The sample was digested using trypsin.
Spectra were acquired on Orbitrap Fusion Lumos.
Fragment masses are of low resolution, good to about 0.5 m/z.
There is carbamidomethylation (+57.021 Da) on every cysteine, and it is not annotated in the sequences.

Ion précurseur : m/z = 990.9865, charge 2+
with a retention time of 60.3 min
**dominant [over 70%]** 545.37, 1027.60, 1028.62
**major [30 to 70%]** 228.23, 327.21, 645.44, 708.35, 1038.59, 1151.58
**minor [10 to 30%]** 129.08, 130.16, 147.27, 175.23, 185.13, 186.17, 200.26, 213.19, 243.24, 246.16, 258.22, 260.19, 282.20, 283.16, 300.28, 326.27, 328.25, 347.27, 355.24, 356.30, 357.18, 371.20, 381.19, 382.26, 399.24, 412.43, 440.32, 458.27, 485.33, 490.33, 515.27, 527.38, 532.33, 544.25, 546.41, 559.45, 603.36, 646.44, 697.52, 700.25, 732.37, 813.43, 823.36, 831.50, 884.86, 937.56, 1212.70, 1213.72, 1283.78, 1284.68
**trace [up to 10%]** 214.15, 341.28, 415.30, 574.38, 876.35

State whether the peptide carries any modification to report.
The answer is no.

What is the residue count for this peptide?
The peptide has 18 residues.

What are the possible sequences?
{"ANTGMQNIITNDYPTTVK": "99%"}

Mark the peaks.
1027.60 [b10-NH3], 545.37 [y5], 1028.62 [b10-NH3 13C], 327.21 [b4-NH3], 708.35 [y6], 1038.59 [y9], 1151.58 [y10], 228.23 [y2-H2O], 129.08 [y1-H2O], 603.36 [b6], 186.17 [b2], 326.27 [b4-H2O], 147.27 [y1], 937.56 [y8], 458.27 [b5-NH3], 813.43 [b8-NH3], 527.38 [y5-H2O], 347.27 [y3], 546.41 [y5 13C], 700.25 [b7-NH3], 823.36 [y7], 246.16 [y2]